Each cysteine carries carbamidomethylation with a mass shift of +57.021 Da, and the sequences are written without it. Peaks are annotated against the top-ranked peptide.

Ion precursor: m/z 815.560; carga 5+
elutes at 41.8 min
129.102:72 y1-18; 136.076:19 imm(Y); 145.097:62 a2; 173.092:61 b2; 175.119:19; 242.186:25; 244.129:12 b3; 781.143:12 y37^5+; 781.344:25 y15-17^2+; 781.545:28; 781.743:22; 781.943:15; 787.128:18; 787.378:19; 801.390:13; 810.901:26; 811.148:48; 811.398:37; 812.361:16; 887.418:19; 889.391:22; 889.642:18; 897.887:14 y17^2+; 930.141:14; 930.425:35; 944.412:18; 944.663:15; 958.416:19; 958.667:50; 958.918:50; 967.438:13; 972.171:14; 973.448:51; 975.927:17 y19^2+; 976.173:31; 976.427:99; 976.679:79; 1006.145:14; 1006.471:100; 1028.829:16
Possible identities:
1) TAAGGYSDDINKQHDTTNAYGVDTGRQHSSGGYDGDTNK (60%)
2) none of these (40%)

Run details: Sample details: material: tempeh; extract: SDS lysate, S-Trap tryptic peptides. Peptides were produced with trypsin as the protease. MS2 spectra: HCD, acquired on Orbitrap Exploris 480.